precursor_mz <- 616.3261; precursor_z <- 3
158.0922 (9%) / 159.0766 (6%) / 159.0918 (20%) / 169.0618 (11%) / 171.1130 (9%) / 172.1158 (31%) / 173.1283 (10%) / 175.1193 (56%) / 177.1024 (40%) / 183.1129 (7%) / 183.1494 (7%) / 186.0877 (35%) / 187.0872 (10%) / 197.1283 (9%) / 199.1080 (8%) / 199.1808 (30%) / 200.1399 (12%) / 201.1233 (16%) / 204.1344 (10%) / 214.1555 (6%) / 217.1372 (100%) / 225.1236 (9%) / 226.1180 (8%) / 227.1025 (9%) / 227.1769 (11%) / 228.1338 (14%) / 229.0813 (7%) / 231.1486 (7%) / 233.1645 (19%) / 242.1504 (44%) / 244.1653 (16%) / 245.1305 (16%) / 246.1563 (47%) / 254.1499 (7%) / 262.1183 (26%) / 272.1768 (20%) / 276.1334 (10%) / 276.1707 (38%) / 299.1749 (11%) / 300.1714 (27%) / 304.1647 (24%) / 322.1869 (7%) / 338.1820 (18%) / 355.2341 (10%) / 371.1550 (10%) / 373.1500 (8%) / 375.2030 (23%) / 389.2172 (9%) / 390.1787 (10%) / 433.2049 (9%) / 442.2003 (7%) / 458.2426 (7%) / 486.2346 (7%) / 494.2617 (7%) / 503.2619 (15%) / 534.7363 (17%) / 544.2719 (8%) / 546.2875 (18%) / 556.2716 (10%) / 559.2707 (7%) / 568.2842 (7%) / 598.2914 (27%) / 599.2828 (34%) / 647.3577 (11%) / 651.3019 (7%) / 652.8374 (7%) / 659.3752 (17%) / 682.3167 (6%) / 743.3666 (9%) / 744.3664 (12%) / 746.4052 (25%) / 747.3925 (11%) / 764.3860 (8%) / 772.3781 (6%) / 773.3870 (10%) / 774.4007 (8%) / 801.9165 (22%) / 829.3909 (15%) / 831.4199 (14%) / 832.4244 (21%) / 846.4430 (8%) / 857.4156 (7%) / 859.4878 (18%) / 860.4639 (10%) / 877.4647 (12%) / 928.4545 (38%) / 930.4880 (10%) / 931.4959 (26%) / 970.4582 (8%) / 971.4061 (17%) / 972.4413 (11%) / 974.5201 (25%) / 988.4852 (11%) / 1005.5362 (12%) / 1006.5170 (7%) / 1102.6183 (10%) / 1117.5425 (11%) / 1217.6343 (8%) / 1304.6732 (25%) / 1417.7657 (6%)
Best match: MIGQISDKDLSLLEER (prob. 0.99)
Modified residues: none | Chemical formula: C78H135N21O28S | Theoretical neutral mass: 1845.9506 Da | Error: +3.2 ppm | Cleavages seen: 13 of 15 | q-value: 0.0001 | Protein match: TOG domain-containing protein (A0A8R2C6M2) | Location: 1375-1390 | Species: Bombyx mori
Assignments: 175.1193: y1+, 304.1647: y2+, 433.2049: y3+, 546.2875: y4+, 659.3752: y5+, 746.4052: y6+, 859.4878: y7+, 974.5201: y8+, 1102.6183: y9+, 1217.6343: y10+, 1304.6732: y11+, 652.8374: y11++, 1417.7657: y12+, 801.9165: y14++, 245.1305: b2+, 988.4852: b9+, 158.0922: y1-NH3+, 970.4582: b9-H2O+, 486.2346: b9-NH3++, 217.1372: a2+
Further peaks fit a co-eluting peptide: IIQLLDEYPK, 2+, precursor 616.35. Ions: 227.1769: b2+, 244.1653: y2+, 355.2341: b3+, 651.3019: y5+, 764.3860: y6+, 877.4647: y7+

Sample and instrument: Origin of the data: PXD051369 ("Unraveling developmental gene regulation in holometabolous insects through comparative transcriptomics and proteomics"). The sample is from Bombyx mori. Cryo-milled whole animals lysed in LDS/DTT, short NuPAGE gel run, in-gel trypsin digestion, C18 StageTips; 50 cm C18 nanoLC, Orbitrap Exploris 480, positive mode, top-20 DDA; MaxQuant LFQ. Sample details: material: whole animal; time: egg, freshly laid (white); stage: egg. Proteins were proteolysed with trypsin. Instrument = Orbitrap Exploris 480; fragmentation = HCD.